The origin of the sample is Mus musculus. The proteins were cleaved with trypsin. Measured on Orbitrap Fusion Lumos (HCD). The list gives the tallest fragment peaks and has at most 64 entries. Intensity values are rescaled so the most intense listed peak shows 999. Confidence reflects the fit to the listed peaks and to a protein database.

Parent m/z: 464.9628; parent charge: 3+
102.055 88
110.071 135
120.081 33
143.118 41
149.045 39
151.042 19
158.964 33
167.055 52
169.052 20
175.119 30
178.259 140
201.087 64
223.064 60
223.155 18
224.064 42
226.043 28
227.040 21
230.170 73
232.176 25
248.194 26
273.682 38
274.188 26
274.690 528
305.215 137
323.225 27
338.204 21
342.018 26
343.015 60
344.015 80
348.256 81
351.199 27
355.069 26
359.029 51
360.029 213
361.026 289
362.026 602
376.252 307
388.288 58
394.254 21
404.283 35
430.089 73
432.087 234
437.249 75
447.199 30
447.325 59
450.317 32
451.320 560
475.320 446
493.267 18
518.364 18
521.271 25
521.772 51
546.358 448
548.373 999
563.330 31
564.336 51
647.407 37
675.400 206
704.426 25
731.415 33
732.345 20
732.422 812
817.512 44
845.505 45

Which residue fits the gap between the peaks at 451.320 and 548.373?
The gap equals 97.053 and corresponds to proline (P), which has a residue mass of 97.053.

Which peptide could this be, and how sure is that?
#1 (tmtpro)-AVAEGIPK(tmtpro): 99%

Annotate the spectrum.
451.320 y1
548.373 y2
274.690 y2 2+
376.252 b1
475.320 b2
546.358 b3
675.400 b4
732.422 b5
845.505 b6
348.256 a1
447.325 a2
518.364 a3
647.407 a4
704.426 a5
817.512 a6
201.087 internal-AE
102.055 immonium E
305.215 intact tag

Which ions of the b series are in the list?
b1, b2, b3, b4, b5 and b6.